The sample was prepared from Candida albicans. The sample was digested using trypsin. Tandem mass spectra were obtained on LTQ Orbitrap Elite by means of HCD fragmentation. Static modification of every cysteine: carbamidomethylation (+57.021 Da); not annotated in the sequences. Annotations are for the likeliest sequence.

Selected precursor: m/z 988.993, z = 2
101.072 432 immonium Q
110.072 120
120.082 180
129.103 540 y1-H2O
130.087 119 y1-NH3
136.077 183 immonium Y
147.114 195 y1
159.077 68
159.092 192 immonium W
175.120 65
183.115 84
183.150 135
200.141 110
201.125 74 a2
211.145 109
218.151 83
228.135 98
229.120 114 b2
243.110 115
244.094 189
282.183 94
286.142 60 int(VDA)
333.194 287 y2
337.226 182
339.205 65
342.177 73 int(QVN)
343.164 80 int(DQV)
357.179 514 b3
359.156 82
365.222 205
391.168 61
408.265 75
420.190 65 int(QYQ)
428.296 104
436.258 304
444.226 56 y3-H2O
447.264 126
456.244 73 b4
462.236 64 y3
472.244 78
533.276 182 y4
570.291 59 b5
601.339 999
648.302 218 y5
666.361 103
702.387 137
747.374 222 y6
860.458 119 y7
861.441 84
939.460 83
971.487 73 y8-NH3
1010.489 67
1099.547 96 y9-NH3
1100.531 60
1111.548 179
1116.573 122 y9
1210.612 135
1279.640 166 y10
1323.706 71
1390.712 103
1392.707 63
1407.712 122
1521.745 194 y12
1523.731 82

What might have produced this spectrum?
1) IDQVNQYQQIVDAEWK: high
Another precursor seems to contribute: TGEAFM(+15.99)IVTATGDSTFVGR, 2+, precursor 988.47. Ions: b2 at 159.077, y1 at 175.120, b4 at 359.156, y6 at 666.361, y9 at 939.460, y11 at 1111.548, y12 at 1210.612, y13 at 1323.706